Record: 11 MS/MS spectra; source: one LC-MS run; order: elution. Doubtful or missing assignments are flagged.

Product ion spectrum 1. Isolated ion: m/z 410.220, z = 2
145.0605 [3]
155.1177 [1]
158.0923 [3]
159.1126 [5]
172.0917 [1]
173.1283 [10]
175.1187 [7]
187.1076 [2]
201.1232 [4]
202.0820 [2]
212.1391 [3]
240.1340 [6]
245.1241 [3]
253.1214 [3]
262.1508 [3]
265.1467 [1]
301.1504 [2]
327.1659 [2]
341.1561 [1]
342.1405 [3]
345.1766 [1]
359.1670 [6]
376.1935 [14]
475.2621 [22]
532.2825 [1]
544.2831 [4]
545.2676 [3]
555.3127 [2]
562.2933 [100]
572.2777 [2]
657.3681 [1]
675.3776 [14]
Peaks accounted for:
562.2933	y5
475.2621	y4
675.3776	y6
376.1935	y3
173.1283	int. SI-CO
175.1187	y1
359.1670	y3-NH3
240.1340	b3-H2O
159.1126	int. SV-CO
544.2831	y5-H2O
201.1232	int. SI
262.1508	y2
145.0605	b2
245.1241	y2-NH3
158.0923	y1-NH3
545.2676	y5-NH3
327.1659	b4-H2O
187.1076	int. SV
202.0820	int. NS
301.1504	int. SVN
345.1766	b4
657.3681	y6-H2O
Top hit: GSISVNSR, confident

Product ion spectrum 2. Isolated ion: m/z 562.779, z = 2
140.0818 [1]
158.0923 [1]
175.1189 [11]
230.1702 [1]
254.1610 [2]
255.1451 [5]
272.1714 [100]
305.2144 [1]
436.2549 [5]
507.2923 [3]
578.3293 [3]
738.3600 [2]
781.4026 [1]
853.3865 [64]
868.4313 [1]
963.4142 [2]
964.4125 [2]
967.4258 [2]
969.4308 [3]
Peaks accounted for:
272.1714	y2
853.3865	b5
175.1189	y1
436.2549	b1
255.1451	y2-NH3
578.3293	b3
507.2923	b2
254.1610	y2-H2O
738.3600	b4
158.0923	y1-NH3
305.2144	tag ion
Top hit: (tmtpro)-MAAC(cam)DPR, confident

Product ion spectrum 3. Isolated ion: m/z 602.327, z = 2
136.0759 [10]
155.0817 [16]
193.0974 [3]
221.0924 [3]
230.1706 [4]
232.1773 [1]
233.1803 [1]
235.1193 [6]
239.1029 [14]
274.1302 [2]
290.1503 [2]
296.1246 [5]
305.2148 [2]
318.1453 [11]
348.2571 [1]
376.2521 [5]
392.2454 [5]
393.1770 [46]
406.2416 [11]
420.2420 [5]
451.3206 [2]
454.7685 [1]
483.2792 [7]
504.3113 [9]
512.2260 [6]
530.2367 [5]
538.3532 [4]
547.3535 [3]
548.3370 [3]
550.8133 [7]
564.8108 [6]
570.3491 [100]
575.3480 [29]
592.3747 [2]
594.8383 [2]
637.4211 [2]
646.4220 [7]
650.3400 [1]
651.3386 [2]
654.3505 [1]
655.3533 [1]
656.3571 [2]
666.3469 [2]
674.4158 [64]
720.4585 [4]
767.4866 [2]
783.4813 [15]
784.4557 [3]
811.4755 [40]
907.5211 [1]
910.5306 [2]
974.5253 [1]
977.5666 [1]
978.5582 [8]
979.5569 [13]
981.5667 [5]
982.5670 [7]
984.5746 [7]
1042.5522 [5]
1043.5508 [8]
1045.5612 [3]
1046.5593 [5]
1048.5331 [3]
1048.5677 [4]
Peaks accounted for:
674.4158	b4
393.1770	y4
811.4755	b5
575.3480	b3
155.0817	int. PG
783.4813	a5
239.1029	y2
406.2416	b5^2
318.1453	int. PGY
136.0759	imm(Y)
504.3113	b2
646.4220	a4
483.2792	b7^2
564.8108	b8^2
235.1193	int. HP
376.2521	b1
530.2367	y5
296.1246	y3
547.3535	a3
221.0924	y2-H2O
305.2148	tag ion
454.7685	b6^2
348.2571	a1
Top hit: (tmtpro)-AQAVHPGYG, confident

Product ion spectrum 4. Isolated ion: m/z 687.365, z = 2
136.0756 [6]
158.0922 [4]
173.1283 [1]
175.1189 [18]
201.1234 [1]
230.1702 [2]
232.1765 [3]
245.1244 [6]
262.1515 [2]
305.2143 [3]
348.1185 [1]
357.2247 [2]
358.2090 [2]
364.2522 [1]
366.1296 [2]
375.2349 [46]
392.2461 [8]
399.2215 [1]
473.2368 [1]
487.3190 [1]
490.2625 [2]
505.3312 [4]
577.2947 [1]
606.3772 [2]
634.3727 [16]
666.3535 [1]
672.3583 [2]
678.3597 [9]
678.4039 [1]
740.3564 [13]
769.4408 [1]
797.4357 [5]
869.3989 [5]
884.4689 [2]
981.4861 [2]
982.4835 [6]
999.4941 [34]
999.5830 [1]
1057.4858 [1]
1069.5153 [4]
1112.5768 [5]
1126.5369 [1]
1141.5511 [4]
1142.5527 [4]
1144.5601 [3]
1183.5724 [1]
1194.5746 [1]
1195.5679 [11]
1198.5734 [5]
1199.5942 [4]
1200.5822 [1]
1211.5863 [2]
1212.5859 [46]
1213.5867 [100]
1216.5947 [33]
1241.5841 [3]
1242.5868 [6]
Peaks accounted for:
375.2349	y3
999.4941	b6
175.1189	y1
634.3727	b3
740.3564	y6
678.3597	precursor-H2O^2
392.2461	b1
245.1244	y2-NH3
982.4835	y8
136.0756	imm(Y)
797.4357	b4
1112.5768	b7
869.3989	y7
158.0922	y1-NH3
505.3312	b2
305.2143	tag ion
357.2247	y3-H2O
884.4689	b5
262.1515	y2
366.1296	int. YSD
358.2090	y3-NH3
981.4861	b6-H2O
490.2625	y4
606.3772	a3
201.1234	int. LS
577.2947	y5
487.3190	b2-H2O
364.2522	a1
348.1185	int. YSD-H2O
473.2368	y4-NH3
173.1283	int. LS-CO
769.4408	a4
Top hit: (tmtpro)-SIEYSDLSR, confident

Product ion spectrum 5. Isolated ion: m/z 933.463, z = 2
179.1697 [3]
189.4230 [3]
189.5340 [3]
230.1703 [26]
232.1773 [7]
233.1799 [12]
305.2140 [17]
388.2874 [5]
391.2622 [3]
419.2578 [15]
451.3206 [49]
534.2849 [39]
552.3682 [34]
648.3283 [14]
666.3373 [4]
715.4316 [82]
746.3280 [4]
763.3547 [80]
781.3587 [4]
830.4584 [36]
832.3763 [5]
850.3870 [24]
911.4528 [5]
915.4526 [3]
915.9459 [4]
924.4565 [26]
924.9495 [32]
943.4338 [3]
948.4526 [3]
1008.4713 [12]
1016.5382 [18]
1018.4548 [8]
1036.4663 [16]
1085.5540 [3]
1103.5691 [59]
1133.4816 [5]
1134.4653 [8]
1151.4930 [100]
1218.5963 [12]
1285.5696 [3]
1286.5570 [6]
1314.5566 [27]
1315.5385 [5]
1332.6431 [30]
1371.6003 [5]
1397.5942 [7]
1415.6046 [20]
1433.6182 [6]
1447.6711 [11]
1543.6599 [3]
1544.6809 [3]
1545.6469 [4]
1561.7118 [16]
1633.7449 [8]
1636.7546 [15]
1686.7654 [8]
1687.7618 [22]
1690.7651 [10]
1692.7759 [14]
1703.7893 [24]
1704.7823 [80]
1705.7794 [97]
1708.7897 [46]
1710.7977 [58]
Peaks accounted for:
1151.4930	b7
715.4316	y3
763.3547	b4
1103.5691	y6
451.3206	y1
534.2849	b2
830.4584	y4
552.3682	y2
924.9495	precursor-NH3^2
1332.6431	y8
1314.5566	b8
924.4565	precursor-H2O^2
850.3870	b5
1415.6046	b9
1016.5382	y5
305.2140	tag ion
1036.4663	b6
419.2578	b1
648.3283	b3
1008.4713	a6
1218.5963	y7
1447.6711	y9
1134.4653	b7-NH3
1018.4548	b6-H2O
1397.5942	b9-H2O
1286.5570	a8
1133.4816	b7-H2O
832.3763	b5-H2O
746.3280	b4-NH3
391.2622	a1
1085.5540	y6-H2O
Top hit: (tmtpro)-NDNDSWDYTK(tmtpro), confident

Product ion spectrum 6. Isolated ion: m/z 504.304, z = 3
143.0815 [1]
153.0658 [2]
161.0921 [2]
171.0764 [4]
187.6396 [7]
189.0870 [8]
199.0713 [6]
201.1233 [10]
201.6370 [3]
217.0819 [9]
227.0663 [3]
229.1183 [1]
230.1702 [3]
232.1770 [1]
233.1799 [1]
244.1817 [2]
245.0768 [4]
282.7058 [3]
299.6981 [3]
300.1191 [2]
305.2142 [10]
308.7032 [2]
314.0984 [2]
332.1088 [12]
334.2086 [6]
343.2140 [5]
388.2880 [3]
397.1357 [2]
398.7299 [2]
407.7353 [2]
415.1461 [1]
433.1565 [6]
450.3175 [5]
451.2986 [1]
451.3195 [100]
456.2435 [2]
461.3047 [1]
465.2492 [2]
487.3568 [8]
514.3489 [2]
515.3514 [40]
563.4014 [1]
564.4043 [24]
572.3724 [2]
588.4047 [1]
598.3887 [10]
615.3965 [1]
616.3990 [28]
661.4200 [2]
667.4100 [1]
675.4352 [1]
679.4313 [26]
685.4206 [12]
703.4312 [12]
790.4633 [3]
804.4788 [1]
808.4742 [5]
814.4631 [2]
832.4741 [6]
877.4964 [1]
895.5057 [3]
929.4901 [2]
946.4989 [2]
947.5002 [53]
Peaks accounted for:
451.3195	y1
947.5002	b6
515.3514	b2
616.3990	b3
679.4313	y3
564.4043	y2
685.4206	b4-H2O
332.1088	int. SED
703.4312	b4
305.2142	tag ion
598.3887	b3-H2O
201.1233	int. DI-CO
217.0819	int. SE
487.3568	a2
189.0870	int. TS
199.0713	int. SE-H2O
433.1565	int. TSED
832.4741	b5
808.4742	y4
245.0768	int. ED
171.0764	int. TS-H2O
282.7058	y2^2
227.0663	int. ED-H2O
895.5057	y5
790.4633	y4-H2O
314.0984	int. SED-H2O
661.4200	y3-H2O
161.0921	int. TS-CO
929.4901	b6-H2O
814.4631	b5-H2O
588.4047	a3
229.1183	int. DI
877.4964	y5-H2O
804.4788	a5
675.4352	a4
Top hit: (tmtpro)-PITSEDIK(tmtpro), confident

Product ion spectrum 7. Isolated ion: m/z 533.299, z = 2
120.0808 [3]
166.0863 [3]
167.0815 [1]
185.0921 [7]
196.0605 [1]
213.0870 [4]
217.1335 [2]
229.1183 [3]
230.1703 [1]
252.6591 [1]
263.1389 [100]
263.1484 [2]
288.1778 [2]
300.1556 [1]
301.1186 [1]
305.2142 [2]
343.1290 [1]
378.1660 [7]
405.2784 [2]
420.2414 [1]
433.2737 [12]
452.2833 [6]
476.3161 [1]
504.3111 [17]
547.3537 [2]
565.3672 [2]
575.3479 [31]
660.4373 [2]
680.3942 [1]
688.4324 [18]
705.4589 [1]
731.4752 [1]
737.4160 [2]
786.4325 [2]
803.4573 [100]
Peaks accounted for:
803.4573	b5
263.1389	y2
575.3479	b3
688.4324	b4
504.3111	b2
433.2737	b1
378.1660	y3
185.0921	int. DP-CO
213.0870	int. DP
166.0863	y1
120.0808	imm(F)
229.1183	int. LD
547.3537	a3
660.4373	a4
305.2142	tag ion
405.2784	a1
786.4325	b5-NH3
476.3161	a2
300.1556	int. ALD
Top hit: (tmtpro)-QAALDPF, confident

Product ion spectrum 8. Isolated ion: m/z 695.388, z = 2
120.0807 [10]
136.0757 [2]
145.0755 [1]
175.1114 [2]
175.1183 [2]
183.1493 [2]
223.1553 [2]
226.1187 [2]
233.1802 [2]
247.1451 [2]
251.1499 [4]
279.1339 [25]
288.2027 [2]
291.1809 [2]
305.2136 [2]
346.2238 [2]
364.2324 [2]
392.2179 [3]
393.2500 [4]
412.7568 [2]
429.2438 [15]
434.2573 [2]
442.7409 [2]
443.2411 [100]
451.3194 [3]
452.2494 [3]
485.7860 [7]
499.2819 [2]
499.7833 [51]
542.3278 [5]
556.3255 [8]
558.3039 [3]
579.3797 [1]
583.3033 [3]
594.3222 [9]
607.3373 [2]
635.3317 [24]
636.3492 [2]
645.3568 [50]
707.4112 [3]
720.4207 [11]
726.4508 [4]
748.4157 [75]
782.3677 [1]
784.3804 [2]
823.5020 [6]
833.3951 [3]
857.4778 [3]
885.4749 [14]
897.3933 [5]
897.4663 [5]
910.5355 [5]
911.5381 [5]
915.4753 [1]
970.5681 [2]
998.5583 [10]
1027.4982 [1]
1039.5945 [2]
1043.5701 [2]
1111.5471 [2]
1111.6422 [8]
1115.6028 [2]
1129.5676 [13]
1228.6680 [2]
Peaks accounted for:
443.2411	b5^2
748.4157	b4
499.7833	b6^2
279.1339	y2
635.3317	b3
885.4749	b5
720.4207	a4
998.5583	b6
556.3255	b7^2
1111.6422	b7
251.1499	int. IH
392.2179	y3
857.4778	a5
434.2573	b1
364.2324	int. IHL
970.5681	a6
305.2136	tag ion
607.3373	a3
136.0757	imm(Y)
223.1553	int. IH-CO
Top hit: (tmtpro)-ESNIHLIPY, probable

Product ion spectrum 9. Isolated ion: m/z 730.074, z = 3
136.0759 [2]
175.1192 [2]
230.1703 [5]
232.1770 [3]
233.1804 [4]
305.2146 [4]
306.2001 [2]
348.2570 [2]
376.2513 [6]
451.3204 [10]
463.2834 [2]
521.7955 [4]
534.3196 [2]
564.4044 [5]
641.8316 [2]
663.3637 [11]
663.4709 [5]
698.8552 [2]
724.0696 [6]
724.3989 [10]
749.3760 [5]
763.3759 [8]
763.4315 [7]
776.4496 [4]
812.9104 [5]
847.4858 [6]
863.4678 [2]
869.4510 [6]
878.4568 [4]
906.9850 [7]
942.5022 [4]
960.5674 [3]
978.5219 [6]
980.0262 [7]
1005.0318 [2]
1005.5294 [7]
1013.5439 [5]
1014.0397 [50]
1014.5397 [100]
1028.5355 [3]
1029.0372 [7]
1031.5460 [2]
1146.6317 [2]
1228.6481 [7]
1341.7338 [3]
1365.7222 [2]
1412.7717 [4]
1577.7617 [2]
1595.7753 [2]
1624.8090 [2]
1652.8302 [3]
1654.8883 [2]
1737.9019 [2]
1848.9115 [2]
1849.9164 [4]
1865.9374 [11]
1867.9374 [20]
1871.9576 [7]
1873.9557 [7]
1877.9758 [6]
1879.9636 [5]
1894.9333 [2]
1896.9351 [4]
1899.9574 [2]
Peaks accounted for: none made
Top hit: no reliable match

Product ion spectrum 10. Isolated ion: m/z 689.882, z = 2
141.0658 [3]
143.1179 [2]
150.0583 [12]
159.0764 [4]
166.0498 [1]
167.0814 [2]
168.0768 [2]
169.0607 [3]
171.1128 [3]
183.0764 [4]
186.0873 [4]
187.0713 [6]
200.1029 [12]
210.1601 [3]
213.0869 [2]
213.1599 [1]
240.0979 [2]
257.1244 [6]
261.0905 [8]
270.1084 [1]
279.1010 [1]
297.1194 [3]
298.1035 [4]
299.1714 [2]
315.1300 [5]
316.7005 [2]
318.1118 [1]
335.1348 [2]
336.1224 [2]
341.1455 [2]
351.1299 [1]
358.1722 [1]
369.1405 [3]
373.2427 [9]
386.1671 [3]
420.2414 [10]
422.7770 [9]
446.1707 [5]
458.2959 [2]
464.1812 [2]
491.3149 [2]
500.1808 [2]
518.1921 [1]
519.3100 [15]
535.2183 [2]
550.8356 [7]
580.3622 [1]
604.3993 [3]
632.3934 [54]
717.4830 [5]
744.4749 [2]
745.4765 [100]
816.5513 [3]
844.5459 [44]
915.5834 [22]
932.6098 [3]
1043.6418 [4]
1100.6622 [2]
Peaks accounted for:
745.4765	b4
632.3934	b3
844.5459	b5
915.5834	b6
519.3100	b2
150.0583	y1
200.1029	int. AQ
420.2414	b1
261.0905	y2-H2O
187.0713	int. GE
257.1244	int. AQG
315.1300	int. QGE
717.4830	a4
446.1707	y4-H2O
159.0764	int. GE-CO
186.0873	int. QG
1043.6418	b7
297.1194	int. QGE-H2O
386.1671	int. AQGE
816.5513	a5
171.1128	int. VA
169.0607	int. GE-H2O
604.3993	a3
464.1812	y4
299.1714	int. VAQ
143.1179	int. VA-CO
1100.6622	b8
336.1224	y3
491.3149	a2
535.2183	y5
318.1118	y3-H2O
518.1921	y5-NH3
213.1599	int. VL
279.1010	y2
Top hit: (tmtpro)-DVLLVAQGEM, confident

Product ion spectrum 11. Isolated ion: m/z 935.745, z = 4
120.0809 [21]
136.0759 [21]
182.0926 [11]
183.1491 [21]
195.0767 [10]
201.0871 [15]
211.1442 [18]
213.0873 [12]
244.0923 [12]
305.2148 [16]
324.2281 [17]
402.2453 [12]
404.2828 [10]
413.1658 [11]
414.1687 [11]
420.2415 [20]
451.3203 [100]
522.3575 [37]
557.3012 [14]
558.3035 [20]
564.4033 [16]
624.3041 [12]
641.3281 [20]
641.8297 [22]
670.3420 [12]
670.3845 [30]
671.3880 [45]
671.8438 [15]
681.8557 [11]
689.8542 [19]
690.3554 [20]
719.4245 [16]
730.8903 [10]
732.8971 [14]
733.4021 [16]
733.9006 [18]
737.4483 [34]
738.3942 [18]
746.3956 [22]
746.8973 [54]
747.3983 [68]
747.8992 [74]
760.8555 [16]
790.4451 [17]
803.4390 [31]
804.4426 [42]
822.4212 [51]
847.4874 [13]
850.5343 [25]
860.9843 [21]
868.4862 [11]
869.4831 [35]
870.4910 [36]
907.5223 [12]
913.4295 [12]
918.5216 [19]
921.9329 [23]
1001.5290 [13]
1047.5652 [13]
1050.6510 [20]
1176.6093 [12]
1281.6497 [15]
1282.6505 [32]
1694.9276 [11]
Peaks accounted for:
451.3203	y1
522.3575	y2
737.4483	y4
850.5343	y5
918.5216	b6
719.4245	b4
305.2148	tag ion
847.4874	b5
1047.5652	b7
1176.6093	b8
404.2828	b1
Top hit: (tmtpro)-VTVDQAEETTVGQAEEATVGQAGEAILSQAK(tmtpro) isolated at M+1, probable

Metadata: Sample: Mus musculus. Recorded for this sample: extract: streptavidin-enriched biotinylated proteins; fraction: fraction 4. Protein cleavage by trypsin. Fragmentation mode: HCD.